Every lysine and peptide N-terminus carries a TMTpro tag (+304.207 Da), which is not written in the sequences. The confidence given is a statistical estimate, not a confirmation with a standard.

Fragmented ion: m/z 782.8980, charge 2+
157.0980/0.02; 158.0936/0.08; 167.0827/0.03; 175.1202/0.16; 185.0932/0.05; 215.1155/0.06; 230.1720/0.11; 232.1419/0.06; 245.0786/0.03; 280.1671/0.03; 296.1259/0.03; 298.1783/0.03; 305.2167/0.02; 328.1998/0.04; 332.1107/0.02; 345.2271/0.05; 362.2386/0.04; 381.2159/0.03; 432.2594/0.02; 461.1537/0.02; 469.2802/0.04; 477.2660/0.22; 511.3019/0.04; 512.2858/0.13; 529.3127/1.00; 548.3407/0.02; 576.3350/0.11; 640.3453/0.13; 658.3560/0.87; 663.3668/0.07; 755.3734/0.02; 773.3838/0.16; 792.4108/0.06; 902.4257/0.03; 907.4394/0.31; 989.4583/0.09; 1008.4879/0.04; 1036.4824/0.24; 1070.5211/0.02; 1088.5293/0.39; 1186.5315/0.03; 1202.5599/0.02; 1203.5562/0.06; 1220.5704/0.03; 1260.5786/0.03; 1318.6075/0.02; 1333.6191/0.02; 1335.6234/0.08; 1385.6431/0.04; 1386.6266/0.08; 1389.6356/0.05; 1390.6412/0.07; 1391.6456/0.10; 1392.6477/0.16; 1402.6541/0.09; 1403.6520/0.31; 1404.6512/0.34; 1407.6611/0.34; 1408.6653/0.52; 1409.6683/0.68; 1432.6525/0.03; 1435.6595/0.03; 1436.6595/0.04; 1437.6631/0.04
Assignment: GDVSEDEPSLGR
Estimated confidence: almost certain
Close rivals: n/a
Calculated mass: 1563.7701 Da
Precursor mass error: +7.2 ppm
Labelled peaks:
175.12	y1
232.14	y2
345.23	y3
432.26	y4
529.31	y5
658.36	y6
773.38	y7
902.43	y8
989.46	y9
1088.53	y10
1203.56	y11
362.24	b1
477.27	b2
576.34	b3
663.37	b4
792.41	b5
907.44	b6
1036.48	b7
1220.57	b9
158.09	y1-NH3
215.12	y2-NH3
328.20	y3-NH3
511.30	y5-H2O
512.29	y5-NH3
640.35	y6-H2O
755.37	y7-H2O
1070.52	y10-H2O
1186.53	y11-NH3
1202.56	b9-H2O
548.34	a3
1008.49	a7
157.10	internal PS-CO
167.08	internal PS-H2O
185.09	internal PS
245.08	internal ED
280.17	internal PSL-H2O
298.18	internal PSL
332.11	internal SED
461.15	internal SEDE
305.22	cleaved tag

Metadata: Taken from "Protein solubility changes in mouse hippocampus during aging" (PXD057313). The sample analysed here came from Mus musculus. Sample details: run type: fraction series; material: hippocampus; fraction: 7. The digestion used trypsin. The mass spectrometer used was Orbitrap Exploris 480, with HCD as the fragmentation method.